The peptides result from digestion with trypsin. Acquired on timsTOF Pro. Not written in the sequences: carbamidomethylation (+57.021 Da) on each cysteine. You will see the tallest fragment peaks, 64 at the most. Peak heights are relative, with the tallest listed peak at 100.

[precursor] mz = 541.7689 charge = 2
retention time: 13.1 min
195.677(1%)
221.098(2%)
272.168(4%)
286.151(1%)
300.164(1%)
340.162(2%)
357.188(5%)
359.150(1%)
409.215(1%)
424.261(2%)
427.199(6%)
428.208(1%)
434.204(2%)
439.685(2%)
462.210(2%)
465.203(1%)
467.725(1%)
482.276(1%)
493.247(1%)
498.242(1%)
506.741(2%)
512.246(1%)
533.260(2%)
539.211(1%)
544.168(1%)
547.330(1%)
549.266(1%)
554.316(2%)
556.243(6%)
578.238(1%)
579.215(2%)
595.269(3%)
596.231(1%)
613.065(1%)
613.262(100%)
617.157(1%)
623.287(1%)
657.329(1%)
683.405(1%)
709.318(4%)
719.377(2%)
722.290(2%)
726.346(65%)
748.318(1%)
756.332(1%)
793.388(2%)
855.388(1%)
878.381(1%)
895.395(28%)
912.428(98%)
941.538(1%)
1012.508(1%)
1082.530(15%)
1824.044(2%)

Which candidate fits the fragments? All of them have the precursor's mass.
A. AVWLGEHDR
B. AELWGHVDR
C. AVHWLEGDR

Best fit: A
Matched b and y ions by option: 7 for A, 1 for B and 2 for C.

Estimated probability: 0.99
Ions assigned: 286.151 int(VW); 357.188 b3; 427.199 y3; 533.260 prec-NH3^2+; 539.211 y4-NH3; 556.243 y4; 596.231 y5-NH3; 613.262 y5; 709.318 y6-NH3; 726.346 y6; 793.388 b7; 895.395 y7-NH3; 912.428 y7; 1082.530 prec